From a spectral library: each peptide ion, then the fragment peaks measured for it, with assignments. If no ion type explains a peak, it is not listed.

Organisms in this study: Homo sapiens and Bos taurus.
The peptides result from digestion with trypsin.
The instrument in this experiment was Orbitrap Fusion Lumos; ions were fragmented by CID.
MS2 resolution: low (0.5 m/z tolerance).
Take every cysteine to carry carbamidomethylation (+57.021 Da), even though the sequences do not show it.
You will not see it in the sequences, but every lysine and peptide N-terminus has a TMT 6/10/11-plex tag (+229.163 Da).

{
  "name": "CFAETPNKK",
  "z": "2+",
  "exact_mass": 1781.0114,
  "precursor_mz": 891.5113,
  "mass": [737.3, 847.4, 738.3, 944.5, 882.5, 376.2, 838.2, 945.4, 608.3, 390.2, 537.2, 716.3],
  "height": [100, 69, 51, 51, 49, 41, 26, 26, 20, 17, 11, 11],
  "ion": ["b4", "y3", "b4 isotope", "y4", "p-H2O++", "y1", "b5", "y4 isotope", "b3", "b1", "b2", "y2-NH3"]
}
Probability correct: 99%

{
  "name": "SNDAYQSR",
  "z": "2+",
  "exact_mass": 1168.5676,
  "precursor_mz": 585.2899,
  "mass": [546.2, 624.2, 547.2, 617.2, 780.3, 576.2, 908.3, 995.3, 909.3, 781.3, 618.2, 853.2, 996.3, 431.2, 536.3, 553.2, 739.2, 245.1, 317.2, 175.1],
  "height": [100, 89, 18, 18, 15, 14, 12, 7, 6, 5, 4, 4, 4, 4, 3, 3, 3, 2, 2, 2],
  "ion": ["b3", "y5", "b3 isotope", "b4", "b5", "p-H2O++", "b6", "b7", "b6 isotope", "b5 isotope", "b4 isotope", "y7", "b7 isotope", "b2", "y4-NH3", "y4", "y6", "y2-NH3", "b1", "y1"]
}
Probability correct: 99%

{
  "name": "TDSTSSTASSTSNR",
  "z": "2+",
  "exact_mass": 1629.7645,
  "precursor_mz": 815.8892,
  "mass": [1185.3, 446.2, 807.0, 1186.4, 722.3, 980.4, 910.4, 997.3, 1098.3, 651.2, 447.1, 1067.3, 1300.4, 331.2, 780.2, 962.3, 721.3, 533.2, 634.3, 998.4, 1456.5, 1457.5, 790.3, 981.4, 909.3, 1154.4, 891.3, 1168.4, 723.4, 1136.4, 564.2, 1301.4],
  "height": [100, 88, 67, 49, 26, 23, 19, 18, 16, 16, 16, 15, 14, 12, 12, 11, 11, 10, 10, 10, 10, 10, 10, 10, 10, 9, 9, 8, 8, 8, 7, 7],
  "ion": ["y12", "b2", "p-H2O++", "y12 isotope", "y7", "b8", "y9", "y10", "y11", "y6", "b2 isotope", "b9", "y13", "b1", "a6", "b8-H2O", "b5", "b3", "b4", "y10 isotope", "b13", "b13 isotope", "b6-H2O", "b8 isotope", "b7", "b10", "b7-H2O", "y12-NH3", "y7 isotope", "b10-H2O", "y5", "y13 isotope"]
}
Probability correct: 99%